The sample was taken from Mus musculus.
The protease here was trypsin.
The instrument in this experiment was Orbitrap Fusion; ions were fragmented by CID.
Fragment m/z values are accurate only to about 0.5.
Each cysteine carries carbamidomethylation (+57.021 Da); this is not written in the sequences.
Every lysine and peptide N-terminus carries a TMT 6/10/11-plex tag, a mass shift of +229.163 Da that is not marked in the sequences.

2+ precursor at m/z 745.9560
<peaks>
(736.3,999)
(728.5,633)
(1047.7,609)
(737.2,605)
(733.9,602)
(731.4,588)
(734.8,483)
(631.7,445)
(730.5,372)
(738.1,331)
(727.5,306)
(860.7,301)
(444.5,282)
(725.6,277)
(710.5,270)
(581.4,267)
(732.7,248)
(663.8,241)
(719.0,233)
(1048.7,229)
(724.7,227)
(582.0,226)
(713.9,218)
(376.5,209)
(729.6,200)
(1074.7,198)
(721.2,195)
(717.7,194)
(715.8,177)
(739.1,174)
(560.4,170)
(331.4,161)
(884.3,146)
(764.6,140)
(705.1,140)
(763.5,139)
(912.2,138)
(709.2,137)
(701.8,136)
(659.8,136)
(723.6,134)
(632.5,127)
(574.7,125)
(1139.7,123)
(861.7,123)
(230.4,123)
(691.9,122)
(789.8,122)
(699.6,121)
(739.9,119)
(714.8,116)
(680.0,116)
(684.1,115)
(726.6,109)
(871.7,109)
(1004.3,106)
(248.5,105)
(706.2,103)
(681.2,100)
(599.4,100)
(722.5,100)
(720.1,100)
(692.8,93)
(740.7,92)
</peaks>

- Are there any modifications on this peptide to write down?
  No.

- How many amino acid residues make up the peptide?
  A total of 10 residues.

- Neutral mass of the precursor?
  1489.897 Da, from (m/z − 1.00728) × 2.

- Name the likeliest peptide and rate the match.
  TIPGFDGVVK
P(correct): 95%
Other contenders: none

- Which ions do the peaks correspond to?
  331.4 → b1
376.5 → y1
444.5 → b2
574.7 → y3
631.7 → y4
632.5 → y4+i
727.5 → b5-H2O
860.7 → b6
861.7 → b6+i
1047.7 → y8
1048.7 → y8+i

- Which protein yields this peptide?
  Propionyl-CoA carboxylase alpha chain, mitochondrial (Pcca, Q91ZA3), residues 187 to 196.

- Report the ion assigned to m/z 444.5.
  m/z 444.5 is identified as b2, representing the first 2 residues (TI), charge 1+.

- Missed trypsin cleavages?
  Zero missed sites.